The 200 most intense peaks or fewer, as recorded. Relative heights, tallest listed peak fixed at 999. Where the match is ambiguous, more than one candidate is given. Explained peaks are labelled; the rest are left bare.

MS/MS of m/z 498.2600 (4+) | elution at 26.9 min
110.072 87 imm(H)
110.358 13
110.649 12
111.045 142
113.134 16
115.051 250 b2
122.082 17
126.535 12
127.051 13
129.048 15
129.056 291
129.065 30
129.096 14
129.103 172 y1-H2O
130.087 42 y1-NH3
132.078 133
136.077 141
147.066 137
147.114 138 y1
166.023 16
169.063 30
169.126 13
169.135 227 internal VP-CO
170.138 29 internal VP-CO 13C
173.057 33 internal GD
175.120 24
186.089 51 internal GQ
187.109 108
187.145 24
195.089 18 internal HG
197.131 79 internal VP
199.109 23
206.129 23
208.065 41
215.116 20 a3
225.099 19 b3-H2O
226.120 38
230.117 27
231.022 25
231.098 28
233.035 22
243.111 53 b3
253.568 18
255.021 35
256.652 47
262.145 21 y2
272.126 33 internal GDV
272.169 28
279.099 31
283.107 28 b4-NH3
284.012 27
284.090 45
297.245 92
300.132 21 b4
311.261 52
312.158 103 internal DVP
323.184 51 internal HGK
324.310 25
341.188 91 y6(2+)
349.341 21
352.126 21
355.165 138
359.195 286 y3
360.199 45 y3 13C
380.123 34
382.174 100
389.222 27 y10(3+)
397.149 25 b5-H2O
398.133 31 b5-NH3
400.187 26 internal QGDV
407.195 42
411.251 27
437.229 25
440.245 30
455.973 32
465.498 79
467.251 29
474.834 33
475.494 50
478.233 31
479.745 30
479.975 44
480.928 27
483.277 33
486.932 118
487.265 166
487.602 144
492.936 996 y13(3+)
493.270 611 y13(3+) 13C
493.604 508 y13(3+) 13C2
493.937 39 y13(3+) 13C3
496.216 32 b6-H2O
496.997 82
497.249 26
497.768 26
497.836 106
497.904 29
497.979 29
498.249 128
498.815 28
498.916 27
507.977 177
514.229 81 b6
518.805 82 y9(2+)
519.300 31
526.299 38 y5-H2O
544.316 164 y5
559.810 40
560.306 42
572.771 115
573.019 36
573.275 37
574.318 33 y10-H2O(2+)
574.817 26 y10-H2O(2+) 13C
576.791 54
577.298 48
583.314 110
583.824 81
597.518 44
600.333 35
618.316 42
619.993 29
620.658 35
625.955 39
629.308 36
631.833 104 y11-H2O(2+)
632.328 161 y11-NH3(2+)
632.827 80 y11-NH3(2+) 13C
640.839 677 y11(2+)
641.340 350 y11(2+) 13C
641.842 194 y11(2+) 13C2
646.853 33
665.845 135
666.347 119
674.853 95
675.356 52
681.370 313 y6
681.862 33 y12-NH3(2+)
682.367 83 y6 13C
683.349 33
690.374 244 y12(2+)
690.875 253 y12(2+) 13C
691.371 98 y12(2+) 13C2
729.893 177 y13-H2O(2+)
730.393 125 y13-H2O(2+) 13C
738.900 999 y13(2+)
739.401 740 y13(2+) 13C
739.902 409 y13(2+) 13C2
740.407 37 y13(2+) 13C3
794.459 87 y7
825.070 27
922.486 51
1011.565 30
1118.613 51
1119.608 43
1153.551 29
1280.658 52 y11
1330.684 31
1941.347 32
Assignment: GGQGDVPVDENKLHGKPDK
Chance of being right: 99%
Molecular formula: C84H136N26O30
Calculated monoisotopic mass: 1988.9916 Da
Matched intensity: 65%
Bond coverage: 14 of 18
From protein: GTPase-activating protein and VPS9 domain-containing protein 1 (GAPVD1, Q14C86)
Residues: 543-561
Organism: Homo sapiens
Measured neutral mass: 1989.011 Da
Residues whose order the peaks leave open: D5-V6, N11-K12, G15-K16

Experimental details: The biological source of the sample is Homo sapiens. Fragmentation mode: HCD.